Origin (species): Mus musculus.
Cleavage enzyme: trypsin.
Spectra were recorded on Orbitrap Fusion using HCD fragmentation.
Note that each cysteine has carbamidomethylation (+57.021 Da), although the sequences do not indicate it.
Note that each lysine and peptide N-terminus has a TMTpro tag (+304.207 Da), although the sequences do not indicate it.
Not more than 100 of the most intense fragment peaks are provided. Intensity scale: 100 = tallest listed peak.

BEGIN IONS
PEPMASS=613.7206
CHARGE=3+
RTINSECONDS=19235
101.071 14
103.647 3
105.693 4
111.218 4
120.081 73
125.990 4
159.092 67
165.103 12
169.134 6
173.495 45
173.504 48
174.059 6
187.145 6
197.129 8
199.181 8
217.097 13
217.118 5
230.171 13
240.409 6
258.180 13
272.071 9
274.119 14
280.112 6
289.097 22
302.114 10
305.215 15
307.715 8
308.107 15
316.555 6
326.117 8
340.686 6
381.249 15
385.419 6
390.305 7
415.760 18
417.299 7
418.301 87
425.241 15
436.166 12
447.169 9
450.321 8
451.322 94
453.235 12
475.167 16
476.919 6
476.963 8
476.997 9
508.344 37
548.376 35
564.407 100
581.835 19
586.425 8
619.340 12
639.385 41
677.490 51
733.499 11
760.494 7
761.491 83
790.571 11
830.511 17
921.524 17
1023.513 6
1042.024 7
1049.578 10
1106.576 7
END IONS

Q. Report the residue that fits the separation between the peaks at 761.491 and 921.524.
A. Observed difference: 160.033. Matching residue: cysteine (C) with carbamidomethylation. Residue mass: 160.031.

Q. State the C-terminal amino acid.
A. K = lysine.

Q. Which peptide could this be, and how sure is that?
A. LPVFCQLILK (99%)

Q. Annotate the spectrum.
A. 564.407 y2, 451.322 y1, 418.301 b1, 761.491 b4, 120.081 imm F, 677.490 y3, 289.097 internal-CQ, 921.524 b5, 305.215 tag ion, 308.107 internal-FC, 101.071 imm Q, 436.166 internal-FCQ, 733.499 a4, 790.571 y4, 1049.578 b6, 586.425 a3, 197.129 internal-PV, 390.305 a1, 169.134 internal-PV-28, 280.112 internal-FC-28

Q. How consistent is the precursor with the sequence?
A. The expected m/z is 613.7189, making the error +2.8 ppm.

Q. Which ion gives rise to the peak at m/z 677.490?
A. For m/z 677.490, the assignment is y3: the last 3 residues (ILK), charge 1+.

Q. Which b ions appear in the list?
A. b1, b4, b5 and b6.

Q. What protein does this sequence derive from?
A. Inverted formin-2 (Inf2, Q0GNC1), residues 787 to 796.